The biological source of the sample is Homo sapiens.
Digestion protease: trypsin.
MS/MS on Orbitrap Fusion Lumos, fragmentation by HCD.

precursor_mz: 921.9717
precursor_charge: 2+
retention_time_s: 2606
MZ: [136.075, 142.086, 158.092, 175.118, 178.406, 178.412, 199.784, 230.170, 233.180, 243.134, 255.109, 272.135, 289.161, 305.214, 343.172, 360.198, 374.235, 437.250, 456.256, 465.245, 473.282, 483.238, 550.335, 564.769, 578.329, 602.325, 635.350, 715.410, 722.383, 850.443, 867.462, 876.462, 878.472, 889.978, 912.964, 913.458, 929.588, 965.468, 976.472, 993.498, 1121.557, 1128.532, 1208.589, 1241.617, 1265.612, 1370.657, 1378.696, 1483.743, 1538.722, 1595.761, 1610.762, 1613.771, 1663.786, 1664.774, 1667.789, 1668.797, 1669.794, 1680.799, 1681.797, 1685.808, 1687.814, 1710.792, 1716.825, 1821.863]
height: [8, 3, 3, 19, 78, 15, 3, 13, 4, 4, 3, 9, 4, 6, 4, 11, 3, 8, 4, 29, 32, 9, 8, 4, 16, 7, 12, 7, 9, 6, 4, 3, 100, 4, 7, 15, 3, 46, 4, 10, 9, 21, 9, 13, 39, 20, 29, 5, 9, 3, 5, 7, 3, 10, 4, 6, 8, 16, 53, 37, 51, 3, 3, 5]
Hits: {"(tmtpro)-C(cam)LGSQDYLELANR": "99%"}
PTMs: a TMTpro tag on the N-terminus and carbamidomethylation on C1 | Formula: C72[13C]7H128N20[15N]2O26S | Calculated monoisotopic mass: 1841.9266 Da | Precursor mass error: +1.2 ppm | Explained intensity: 59% | Bonds covered: 12 of 12 | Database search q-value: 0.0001 | Protein: S phase cyclin A-associated protein in the endoplasmic reticulum (SCAPER, Q9BY12) | Protein positions: 1369-1381 | Taxon: Homo sapiens | Measured neutral mass: 1841.929 Da | Order not fixed by the main ion series: none
Peak annotations: 136.075 is Imm-Y; 158.092 is y1-NH3; 175.118 is y1; 243.134 is int. LE; 272.135 is y2-NH3; 289.161 is y2; 305.214 is tag ion; 343.172 is y3-NH3; 360.198 is y3; 437.250 is a1; 456.256 is y4-NH3; 465.245 is b1; 473.282 is y4; 550.335 is a2; 578.329 is b2; 602.325 is y5; 635.350 is b3; 715.410 is y6; 722.383 is b4; 850.443 is b5; 878.472 is y7; 912.964 is parent-H2O(2+); 913.458 is parent-NH3(2+); 965.468 is b6; 976.472 is y8-NH3; 993.498 is y8; 1121.557 is y9; 1128.532 is b7; 1208.589 is y10; 1241.617 is b8; 1265.612 is y11; 1370.657 is b9; 1378.696 is y12; 1483.743 is b10